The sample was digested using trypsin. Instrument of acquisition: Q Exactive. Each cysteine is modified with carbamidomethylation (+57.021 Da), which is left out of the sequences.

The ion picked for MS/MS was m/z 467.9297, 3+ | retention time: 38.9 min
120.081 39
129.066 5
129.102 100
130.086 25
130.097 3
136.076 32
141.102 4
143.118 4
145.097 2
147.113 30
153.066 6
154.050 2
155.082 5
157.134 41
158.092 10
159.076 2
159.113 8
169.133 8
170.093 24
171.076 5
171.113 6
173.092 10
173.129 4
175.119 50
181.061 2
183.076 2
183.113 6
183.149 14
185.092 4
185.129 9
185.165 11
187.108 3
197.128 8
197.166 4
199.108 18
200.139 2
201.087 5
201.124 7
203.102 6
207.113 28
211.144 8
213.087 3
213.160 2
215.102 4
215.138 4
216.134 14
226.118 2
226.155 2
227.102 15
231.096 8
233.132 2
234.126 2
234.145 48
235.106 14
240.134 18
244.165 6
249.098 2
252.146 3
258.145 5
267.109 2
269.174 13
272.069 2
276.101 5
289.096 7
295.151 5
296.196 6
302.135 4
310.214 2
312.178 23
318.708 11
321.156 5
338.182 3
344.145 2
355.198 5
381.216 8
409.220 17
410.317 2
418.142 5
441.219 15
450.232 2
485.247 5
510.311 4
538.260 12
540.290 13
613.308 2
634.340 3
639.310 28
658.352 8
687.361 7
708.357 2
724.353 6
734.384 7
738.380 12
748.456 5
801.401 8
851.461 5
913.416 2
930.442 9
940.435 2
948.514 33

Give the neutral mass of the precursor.
From (m/z − 1.00728) × 3 we get 1400.767 Da.

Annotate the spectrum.
175.119	y1 +R
338.182	y2 +Y
409.220	y3 +A
538.260	y4 +E
639.310	y5 +T
738.380	y6 +V
851.461	y7 +I
948.514	y8 +P
197.128	b2 +VP
158.092	y1-NH3
321.156	y2-NH3
169.133	a2
302.135	internal TEA
310.214	internal PIV
355.198	internal PEK
136.076	imm. Y

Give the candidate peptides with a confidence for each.
VPEKPIVTEAYR, probability 99%